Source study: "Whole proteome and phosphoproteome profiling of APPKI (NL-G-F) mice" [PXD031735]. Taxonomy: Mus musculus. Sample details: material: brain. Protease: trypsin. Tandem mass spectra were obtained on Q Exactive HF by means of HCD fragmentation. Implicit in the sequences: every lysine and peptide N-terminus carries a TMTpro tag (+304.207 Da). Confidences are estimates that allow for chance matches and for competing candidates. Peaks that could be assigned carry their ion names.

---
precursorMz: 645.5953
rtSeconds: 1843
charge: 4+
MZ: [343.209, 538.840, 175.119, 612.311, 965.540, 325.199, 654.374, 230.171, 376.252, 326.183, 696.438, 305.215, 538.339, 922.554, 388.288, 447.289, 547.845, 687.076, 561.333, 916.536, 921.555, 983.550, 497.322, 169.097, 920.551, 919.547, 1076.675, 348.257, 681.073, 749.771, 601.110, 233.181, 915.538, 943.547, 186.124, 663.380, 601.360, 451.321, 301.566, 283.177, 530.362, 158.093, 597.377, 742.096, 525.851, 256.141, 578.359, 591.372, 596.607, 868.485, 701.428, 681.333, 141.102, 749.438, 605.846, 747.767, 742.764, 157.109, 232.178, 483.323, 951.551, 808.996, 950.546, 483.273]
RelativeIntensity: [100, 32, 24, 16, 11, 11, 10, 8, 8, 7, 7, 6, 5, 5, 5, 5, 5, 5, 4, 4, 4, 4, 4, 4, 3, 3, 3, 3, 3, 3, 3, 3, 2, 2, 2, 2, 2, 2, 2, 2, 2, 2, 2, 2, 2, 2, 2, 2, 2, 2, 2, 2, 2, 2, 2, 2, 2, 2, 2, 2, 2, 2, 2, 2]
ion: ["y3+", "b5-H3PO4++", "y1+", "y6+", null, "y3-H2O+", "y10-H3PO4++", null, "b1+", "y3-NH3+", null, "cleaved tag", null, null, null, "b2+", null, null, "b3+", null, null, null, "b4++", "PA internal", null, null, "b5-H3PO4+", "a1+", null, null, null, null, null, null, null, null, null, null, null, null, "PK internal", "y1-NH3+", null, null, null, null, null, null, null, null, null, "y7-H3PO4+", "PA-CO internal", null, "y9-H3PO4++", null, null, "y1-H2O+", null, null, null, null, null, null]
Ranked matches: {"AANKT[Phospho]PPKS[Phospho]PGDPAR": "99%"}
Modified residues: phosphorylation on T5 and phosphorylation on S9; Calculated mass: 2578.3491 Da; Error: +1.1 ppm; Matched intensity: 65%; Bond coverage: 7 of 14; Protein match: Tubulin polymerization-promoting protein (Tppp, Q7TQD2); Position in protein: 11-25; Species: Mus musculus; Precursor neutral mass: 2578.352 Da; Order not fixed by the main ion series: T5-S9, P10-D12, P13-A14